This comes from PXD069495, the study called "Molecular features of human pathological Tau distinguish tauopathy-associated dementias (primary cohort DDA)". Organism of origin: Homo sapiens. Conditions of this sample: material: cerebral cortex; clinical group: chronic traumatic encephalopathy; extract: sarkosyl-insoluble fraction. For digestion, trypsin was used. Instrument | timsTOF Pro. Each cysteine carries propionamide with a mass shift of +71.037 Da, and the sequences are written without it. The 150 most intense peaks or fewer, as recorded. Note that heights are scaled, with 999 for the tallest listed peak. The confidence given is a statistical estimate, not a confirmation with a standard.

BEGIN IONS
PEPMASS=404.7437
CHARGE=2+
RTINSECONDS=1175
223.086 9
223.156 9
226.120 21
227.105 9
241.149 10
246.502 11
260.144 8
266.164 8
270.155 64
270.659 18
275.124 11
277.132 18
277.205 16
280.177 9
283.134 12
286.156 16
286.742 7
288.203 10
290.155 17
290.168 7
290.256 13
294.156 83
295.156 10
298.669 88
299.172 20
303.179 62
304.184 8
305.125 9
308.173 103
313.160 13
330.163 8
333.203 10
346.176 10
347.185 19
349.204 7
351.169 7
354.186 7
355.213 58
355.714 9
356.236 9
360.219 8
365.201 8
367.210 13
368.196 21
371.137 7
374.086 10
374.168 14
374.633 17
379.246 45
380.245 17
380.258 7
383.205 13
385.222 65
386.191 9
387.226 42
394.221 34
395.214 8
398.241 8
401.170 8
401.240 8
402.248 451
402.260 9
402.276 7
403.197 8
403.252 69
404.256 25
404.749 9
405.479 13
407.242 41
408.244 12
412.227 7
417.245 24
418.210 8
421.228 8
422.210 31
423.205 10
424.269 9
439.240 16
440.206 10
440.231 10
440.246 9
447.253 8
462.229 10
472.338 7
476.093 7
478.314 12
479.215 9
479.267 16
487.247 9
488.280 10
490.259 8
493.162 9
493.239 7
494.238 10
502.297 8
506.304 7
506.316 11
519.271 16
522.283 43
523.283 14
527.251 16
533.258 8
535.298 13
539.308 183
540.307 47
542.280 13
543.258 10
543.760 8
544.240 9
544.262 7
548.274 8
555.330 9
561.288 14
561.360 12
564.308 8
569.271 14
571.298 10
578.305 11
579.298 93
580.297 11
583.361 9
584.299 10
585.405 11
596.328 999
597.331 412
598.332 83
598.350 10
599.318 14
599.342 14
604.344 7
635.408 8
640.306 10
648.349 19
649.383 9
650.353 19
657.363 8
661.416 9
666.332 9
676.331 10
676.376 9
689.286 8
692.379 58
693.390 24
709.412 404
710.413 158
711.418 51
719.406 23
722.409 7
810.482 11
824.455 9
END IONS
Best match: VLGHVQR
ID confidence: 0.98
Next best: none in contention
Mods: none; Theoretical neutral mass: 807.4715 Da; Mass error: +1.6 ppm; Intensity explained: 73%; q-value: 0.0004; Precursor neutral mass: 807.473 Da; Termini: one end was not made by the enzyme
Assigned peaks:
y4++: 270.155
y4++ 13C: 270.659
y2-NH3+: 286.156
y5-NH3++: 290.155
int GHV: 294.156
int GHV 13C: 295.156
y5++: 298.669
y5++ 13C: 299.172
y2+: 303.179
y2+ 13C: 304.184
int LGH: 308.173
y6++: 355.213
y6++ 13C: 355.714
a4+: 379.246
y3-NH3+: 385.222
y3+: 402.248
precursor++: 404.749
b4+: 407.242
b4+ 13C: 408.244
a5+: 478.314
b5+: 506.316
y4-NH3+: 522.283
y4-NH3+ 13C: 523.283
y4+: 539.308
y4+ 13C: 540.307
y5-NH3+: 579.298
y5-NH3+ 13C: 580.297
y5+: 596.328
y5+ 13C: 597.331
y5+ 13C2: 598.332
y6-NH3+: 692.379
y6+: 709.412
y6+ 13C: 710.413
y6+ 13C2: 711.418